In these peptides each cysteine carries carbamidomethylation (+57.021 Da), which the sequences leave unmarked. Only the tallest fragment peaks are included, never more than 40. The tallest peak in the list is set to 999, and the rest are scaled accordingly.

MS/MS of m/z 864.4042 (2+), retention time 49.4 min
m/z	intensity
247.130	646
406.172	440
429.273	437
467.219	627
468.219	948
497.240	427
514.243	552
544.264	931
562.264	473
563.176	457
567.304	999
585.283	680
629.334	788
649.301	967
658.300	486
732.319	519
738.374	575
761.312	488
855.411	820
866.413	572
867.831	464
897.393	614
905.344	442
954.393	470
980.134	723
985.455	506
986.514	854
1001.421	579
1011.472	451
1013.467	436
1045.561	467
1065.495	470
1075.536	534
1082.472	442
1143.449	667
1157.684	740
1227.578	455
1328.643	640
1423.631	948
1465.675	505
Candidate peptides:
1) GNVVTNPGDLMYYGID: 50%
Observed mass: 1726.794 Da
Assigned peaks: y2 at 247.130; y4 at 467.219; y6 at 761.312; p-H2O++ at 855.411

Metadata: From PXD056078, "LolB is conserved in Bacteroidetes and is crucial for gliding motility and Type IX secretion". Sample species: Flavobacterium johnsoniae. The proteins underwent trypsin digestion. Data were collected on timsTOF Pro.